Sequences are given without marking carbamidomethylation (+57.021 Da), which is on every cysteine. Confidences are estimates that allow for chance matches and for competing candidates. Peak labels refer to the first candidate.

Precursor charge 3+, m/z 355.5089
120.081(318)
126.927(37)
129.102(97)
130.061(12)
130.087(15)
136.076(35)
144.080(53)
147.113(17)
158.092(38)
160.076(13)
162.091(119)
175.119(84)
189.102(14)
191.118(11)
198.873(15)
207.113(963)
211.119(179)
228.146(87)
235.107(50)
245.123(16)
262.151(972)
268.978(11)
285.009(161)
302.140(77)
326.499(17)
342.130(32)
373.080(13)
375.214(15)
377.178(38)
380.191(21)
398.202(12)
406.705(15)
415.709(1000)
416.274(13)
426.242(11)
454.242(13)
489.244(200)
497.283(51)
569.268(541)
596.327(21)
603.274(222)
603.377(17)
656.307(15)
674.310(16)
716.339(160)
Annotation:
y(1)+ +R	175.119
y(2)+ +S	262.151
y(3)+ +D	377.178
y(5)+ +PE	603.274
y(5)++	302.140
y(6)++ +R	380.191
y(7)++ +A	415.709
y(8)++ +F	489.244
y(8)+++	326.499
b(2)+ +SF	235.107
y(1)-NH3+	158.092
y(2)-NH3+	245.123
y(7)-H2O++	406.705
a(2)+	207.113
internal AR	228.146
internal PED	342.130
internal FAR	375.214
internal ARPE	454.242
immonium F	120.081
Putative peptide: SFARPEDSR - 99%
Modified residues: none
Chemical formula: C44H69N15O16
Share of listed intensity explained: 72%
Bonds covered: 7 of 8
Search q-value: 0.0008
Neutral mass: 1063.505 Da

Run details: The peptides come from proteins digested with trypsin. The method of fragmentation was HCD.